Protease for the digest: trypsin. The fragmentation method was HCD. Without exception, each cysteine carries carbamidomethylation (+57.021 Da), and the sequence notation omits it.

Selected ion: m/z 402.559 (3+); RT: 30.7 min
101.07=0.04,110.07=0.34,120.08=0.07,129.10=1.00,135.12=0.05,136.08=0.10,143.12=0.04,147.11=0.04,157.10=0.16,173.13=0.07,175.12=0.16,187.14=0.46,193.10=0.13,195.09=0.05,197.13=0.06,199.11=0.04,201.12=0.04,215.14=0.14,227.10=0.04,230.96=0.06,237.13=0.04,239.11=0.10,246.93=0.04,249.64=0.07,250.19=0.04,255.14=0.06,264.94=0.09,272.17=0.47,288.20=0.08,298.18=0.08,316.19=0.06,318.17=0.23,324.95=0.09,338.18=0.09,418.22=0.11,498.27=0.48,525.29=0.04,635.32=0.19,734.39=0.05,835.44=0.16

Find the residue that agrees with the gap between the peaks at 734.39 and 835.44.
The step is 101.05; threonine (T) has residue mass 101.05 and matches it.

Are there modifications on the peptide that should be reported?
No, none.

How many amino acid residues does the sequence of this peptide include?
Number of residues: 11.

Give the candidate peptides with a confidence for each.
GVTITVHPEPR
Confidence: firm, 99%

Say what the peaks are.
y1 = 175.12, y2 = 272.17, y4 = 498.27, y4 2+ = 249.64, y5 = 635.32, y5 2+ = 318.17, y6 = 734.39, y7 = 835.44, y7 2+ = 418.22, y9 2+ = 525.29, b2 = 157.10, y2-NH3 = 255.14, a2 = 129.10, internal VT-CO = 173.13, internal TI-CO = 187.14, internal TI-H2O = 197.13, internal PE-CO = 199.11, internal VT = 201.12, internal TI = 215.14, internal PE = 227.10, internal VH = 237.13, internal TIT-H2O = 298.18, internal TIT = 316.19, internal TVH = 338.18, imm. H = 110.07

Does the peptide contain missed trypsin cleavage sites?
It has none.

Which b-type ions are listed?
b2.

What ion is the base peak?
m/z 129.10, ion a2, the first 2 residues (GV), charge 1+, minus CO.

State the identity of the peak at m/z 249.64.
The ion y4 2+ accounts for m/z 249.64: the last 4 residues (PEPR), charge 2+.